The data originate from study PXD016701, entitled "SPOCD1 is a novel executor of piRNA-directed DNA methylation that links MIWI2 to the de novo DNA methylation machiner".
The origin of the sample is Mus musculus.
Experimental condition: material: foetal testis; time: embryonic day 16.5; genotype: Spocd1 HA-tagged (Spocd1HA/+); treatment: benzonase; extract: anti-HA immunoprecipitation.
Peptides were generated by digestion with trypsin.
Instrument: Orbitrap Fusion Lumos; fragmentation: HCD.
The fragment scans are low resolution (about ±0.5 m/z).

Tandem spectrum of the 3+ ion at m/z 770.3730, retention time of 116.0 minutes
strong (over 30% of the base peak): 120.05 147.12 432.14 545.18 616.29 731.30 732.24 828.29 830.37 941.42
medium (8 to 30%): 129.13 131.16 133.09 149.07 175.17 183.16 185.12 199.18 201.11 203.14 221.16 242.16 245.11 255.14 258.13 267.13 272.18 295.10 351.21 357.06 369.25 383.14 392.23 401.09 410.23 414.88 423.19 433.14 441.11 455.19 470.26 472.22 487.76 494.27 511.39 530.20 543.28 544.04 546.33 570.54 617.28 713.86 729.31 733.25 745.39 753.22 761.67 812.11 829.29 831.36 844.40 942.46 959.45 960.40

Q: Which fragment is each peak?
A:
  175.17 y1
  272.18 y2
  432.14 y3
  545.18 y4
  616.29 y5
  731.30 y6
  830.37 y7
  959.45 y8
  401.09 b4
  201.11 b4++
  472.22 b5
  729.31 b7
  828.29 b8
  414.88 b8++
  941.42 b9
  383.14 b4-H2O
  455.19 b5-NH3
  120.05 immonium F
  433.14 y3 M+1
  546.33 y4 M+1
  732.24 y6 M+1
  829.29 b8 M+1
  831.36 y7 M+1
  942.46 b9 M+1
  960.40 y8 M+1

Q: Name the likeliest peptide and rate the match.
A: AKNSAPC[+57.0215]VIFFDEVDALC[+57.0215]PR
Assignment confidence: 0.99
Could also be: nothing close

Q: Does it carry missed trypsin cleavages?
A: Missed sites: 1, after K2.

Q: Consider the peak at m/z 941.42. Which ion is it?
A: You are looking at b9 at m/z 941.42, which corresponds to the first 9 residues (AKNSAPCVI), charge 1+.

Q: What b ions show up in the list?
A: b4, b5, b7, b8 and b9.